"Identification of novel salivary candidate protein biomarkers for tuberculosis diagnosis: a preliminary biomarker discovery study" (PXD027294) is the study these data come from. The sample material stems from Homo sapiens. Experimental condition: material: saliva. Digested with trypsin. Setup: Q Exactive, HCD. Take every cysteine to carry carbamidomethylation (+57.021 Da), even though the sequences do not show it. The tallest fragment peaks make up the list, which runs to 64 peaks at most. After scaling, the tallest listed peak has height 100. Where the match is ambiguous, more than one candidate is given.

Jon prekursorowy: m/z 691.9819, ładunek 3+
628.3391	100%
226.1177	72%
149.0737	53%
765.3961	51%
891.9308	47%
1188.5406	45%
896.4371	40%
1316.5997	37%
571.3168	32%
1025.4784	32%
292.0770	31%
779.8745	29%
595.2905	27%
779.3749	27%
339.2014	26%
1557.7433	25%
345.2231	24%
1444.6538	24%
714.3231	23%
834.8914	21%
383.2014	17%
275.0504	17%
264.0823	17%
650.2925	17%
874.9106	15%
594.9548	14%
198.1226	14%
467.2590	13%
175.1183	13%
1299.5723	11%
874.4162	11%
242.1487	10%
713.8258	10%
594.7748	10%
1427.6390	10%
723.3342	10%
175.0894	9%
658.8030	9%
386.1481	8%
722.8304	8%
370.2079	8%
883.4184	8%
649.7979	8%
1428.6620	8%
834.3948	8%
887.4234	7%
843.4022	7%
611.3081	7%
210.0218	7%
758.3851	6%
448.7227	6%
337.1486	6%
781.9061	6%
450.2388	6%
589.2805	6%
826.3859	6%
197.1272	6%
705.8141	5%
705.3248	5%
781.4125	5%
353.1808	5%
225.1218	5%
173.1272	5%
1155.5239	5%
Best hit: MCPQLQQYEMHGPEGLR [99%]
Mods: only the fixed ones; Chemical formula: C87H136N26O27S3; Monoisotopic mass: 2072.9230 Da; Matched intensity: 83%; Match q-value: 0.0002; Source protein: Alpha-2-macroglobulin (A2M, P01023); Protein's organism: Homo sapiens; Precursor neutral mass: 2072.924 Da; Order not fixed by the main ion series: M1-C2, P13-E14, G15-L16
Assigned peaks: 175.1183: y1 | 345.2231: y3 | 571.3168: y5 | 628.3391: y6 | 765.3961: y7 | 383.2014: y7^2 | 896.4371: y8 | 448.7227: y8^2 | 1025.4784: y9 | 1188.5406: y10 | 594.7748: y10^2 | 1316.5997: y11 | 658.8030: y11^2 | 1444.6538: y12 | 722.8304: y12^2 | 1557.7433: y13 | 779.3749: y13^2 | 843.4022: y14^2 | 891.9308: y15^2 | 594.9548: y15^3 | 292.0770: b2 | 611.3081: y6-NH3 | 1299.5723: y11-NH3 | 649.7979: y11-H2O^2 | 650.2925: y11-NH3^2 | 1427.6390: y12-NH3 | 713.8258: y12-H2O^2 | 714.3231: y12-NH3^2 | 834.3948: y14-H2O^2 | 834.8914: y14-NH3^2 | 883.4184: y15-NH3^2 | 264.0823: a2 | 198.1226: internal PQ-CO | 226.1177: internal PQ | 242.1487: internal QL | 339.2014: internal PQL | 370.2079: internal QLQ | 386.1481: internal CPQ | 467.2590: internal PQLQ | 758.3851: internal PQLQQY | 595.2905: y15^3 iso1 | 723.3342: y12^2 iso1 | 779.8745: y13^2 iso1